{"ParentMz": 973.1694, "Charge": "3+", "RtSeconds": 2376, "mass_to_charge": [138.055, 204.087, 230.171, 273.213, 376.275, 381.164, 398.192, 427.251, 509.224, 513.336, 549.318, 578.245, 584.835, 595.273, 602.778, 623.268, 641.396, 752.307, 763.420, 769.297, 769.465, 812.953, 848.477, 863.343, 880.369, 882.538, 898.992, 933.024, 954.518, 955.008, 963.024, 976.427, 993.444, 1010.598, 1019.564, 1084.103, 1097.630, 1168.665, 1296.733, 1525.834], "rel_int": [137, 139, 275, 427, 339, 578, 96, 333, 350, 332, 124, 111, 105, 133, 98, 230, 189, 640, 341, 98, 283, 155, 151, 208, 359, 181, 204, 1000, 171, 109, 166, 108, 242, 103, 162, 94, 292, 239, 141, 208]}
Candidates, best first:
1) (tmt)-C(triox)QNEQLQTAVTQQASQIQQHK(tmt): 90%
Modified residues: a TMT 6/10/11-plex tag on the N-terminus, trioxidation on C1 and a TMT 6/10/11-plex tag on K21
Bonds covered: 18 of 20
Source protein: General vesicular transport factor p115 (Uso1, P41542)
Position in protein: 678-698
Species: Rattus norvegicus
Neutral mass: 2916.486 Da
Fragment matches: [(752.307, "b4"), (381.164, "b1"), (880.369, "b5"), (509.224, "b2"), (763.420, "y11^2"), (376.275, "y1"), (513.336, "y2"), (1097.630, "y7"), (230.171, "cleaved tag"), (993.444, "b6"), (1168.665, "y8"), (623.268, "b3"), (863.343, "b5-17"), (1525.834, "y11"), (898.992, "y14^2"), (641.396, "y3"), (882.538, "y5"), (954.518, "y15-17^2"), (963.024, "y15^2"), (1019.564, "y16^2"), (812.953, "y12^2"), (848.477, "y13^2"), (1296.733, "y9"), (595.273, "a3"), (549.318, "y7^2"), (976.427, "b6-17"), (584.835, "y8^2"), (1010.598, "y6")]

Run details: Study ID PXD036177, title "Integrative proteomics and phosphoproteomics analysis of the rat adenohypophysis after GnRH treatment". The sample is from Rattus norvegicus. The sample: material: adenohypophysis; multiplexed conditions: negative control and GnRH (gonadorelin) treated. Proteins were digested with trypsin. Setup: Q Exactive HF, HCD.